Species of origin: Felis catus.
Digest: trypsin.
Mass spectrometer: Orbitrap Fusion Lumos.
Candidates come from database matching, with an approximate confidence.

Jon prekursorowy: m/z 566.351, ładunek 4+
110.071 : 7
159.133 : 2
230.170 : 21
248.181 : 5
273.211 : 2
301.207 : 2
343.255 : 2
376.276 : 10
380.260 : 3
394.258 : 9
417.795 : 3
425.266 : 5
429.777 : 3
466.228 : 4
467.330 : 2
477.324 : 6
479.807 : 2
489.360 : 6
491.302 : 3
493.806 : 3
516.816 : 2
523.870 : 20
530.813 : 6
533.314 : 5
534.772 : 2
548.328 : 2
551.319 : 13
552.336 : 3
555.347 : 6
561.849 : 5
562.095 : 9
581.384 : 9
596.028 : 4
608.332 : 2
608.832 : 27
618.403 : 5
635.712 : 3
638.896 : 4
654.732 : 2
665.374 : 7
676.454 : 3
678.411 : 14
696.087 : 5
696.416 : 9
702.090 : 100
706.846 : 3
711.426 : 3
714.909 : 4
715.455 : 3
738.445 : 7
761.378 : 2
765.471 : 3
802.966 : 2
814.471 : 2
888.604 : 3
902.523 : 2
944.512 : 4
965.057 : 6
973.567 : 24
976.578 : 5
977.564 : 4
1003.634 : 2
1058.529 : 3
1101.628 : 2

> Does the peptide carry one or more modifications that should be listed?
Yes. To be listed: a TMT 6/10/11-plex tag on the N-terminus, a TMT 6/10/11-plex tag on K2, a TMT 6/10/11-plex tag on K10 and a TMT 6/10/11-plex tag on K12.

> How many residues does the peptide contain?
Length: 12 residues.

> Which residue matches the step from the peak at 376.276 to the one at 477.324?
A residue mass of 101.048, that of threonine (T), matches the observed gap of 101.048.

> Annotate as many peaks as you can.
[(230.170, "whole tag"), (273.211, "a1"), (301.207, "b1"), (376.276, "y1"), (394.258, "b3++"), (417.795, "y3++"), (429.777, "b4++"), (467.330, "y4++"), (477.324, "y2"), (491.302, "y11++++"), (493.806, "b5++"), (523.870, "y5++"), (551.319, "b6++"), (561.849, "parent-H2O++++"), (562.095, "parent-NH3++++"), (581.384, "y6++"), (596.028, "b10+++"), (608.832, "b7++"), (638.896, "y7++"), (654.732, "y11+++"), (665.374, "b8++"), (714.909, "b9++"), (738.445, "y9++"), (802.966, "y10++"), (1101.628, "b6")]

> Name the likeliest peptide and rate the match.
1. (tmt)-AK(tmt)EAQDDLVK(tmt)TK(tmt) (secure)